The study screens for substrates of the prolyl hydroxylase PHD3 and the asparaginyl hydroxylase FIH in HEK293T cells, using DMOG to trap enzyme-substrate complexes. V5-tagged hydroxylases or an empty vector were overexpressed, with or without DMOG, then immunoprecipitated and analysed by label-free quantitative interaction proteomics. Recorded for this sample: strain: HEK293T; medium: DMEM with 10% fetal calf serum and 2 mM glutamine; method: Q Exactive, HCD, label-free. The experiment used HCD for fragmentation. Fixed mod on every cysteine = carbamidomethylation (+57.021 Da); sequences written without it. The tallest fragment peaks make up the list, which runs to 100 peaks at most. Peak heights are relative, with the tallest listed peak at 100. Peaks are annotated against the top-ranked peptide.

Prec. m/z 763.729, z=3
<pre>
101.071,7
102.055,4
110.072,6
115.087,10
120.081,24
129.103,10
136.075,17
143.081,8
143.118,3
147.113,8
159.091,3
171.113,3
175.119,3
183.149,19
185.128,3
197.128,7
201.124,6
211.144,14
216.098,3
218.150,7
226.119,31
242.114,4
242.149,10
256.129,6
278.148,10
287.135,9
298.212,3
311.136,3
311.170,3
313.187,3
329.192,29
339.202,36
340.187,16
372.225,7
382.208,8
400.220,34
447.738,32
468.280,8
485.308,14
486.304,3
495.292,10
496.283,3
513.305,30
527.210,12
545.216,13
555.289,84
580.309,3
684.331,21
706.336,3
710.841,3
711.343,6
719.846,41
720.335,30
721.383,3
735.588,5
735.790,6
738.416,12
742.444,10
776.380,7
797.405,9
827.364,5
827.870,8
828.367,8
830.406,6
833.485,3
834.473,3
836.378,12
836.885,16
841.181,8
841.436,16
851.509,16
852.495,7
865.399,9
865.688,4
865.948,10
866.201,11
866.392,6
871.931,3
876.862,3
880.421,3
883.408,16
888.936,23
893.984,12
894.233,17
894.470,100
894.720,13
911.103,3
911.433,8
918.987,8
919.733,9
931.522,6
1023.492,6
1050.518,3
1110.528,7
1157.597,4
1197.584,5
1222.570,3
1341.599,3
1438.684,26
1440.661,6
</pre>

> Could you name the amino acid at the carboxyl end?
That is arginine (R).

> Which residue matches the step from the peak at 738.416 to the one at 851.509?
Taking the difference yields 113.093, in agreement with leucine or isoleucine (L/I), residue mass 113.084.

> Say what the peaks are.
894.470 is y8; 555.289 is y5; 719.846 is y14²⁺; 339.202 is internal-LPQ; 400.220 is b4; 447.738 is y8²⁺; 226.119 is internal-PQ; 513.305 is b5; 329.192 is y3; 1438.684 is y14; 888.936 is y17²⁺; 684.331 is y6; 183.149 is internal-LP-CO; 851.509 is b8; 340.187 is internal-EPL; 211.144 is internal-LP; 485.308 is a5; 738.416 is b7; 278.148 is y5²⁺; 495.292 is b5-H2O; 242.149 is internal-QL; 287.135 is internal-SQA; 797.405 is y7; 382.208 is b4-H2O; 101.071 is Q immonium; 372.225 is a4; 776.380 is y15²⁺; 931.522 is b9-NH3; 201.124 is b2; 1197.584 is y11; 242.114 is internal-PGS; 102.055 is E immonium; 311.170 is b3-H2O; 185.128 is internal-AL; 175.119 is y1; 833.485 is b8-H2O; 834.473 is b8-NH3; 313.187 is internal-QAL; 496.283 is b5-NH3; 721.383 is b7-NH3; 580.309 is internal-PQLPGS; 880.421 is y17-NH3²⁺; 710.841 is y14-H2O²⁺; 216.098 is internal-SQ

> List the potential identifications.
LSQALPQLPGSSSEPLEPEPGR - 99%

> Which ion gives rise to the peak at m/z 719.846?
What appears at m/z 719.846 is y14²⁺, namely the last 14 residues (PGSSSEPLEPEPGR), charge 2+.

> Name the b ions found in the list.
b2, b4, b5, b7 and b8.

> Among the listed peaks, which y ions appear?
y1, y3, y5, y6, y7, y8, y11, y14, y15 and y17.

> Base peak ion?
Peak at m/z 894.470, assigned y8: the last 8 residues (PLEPEPGR), charge 1+.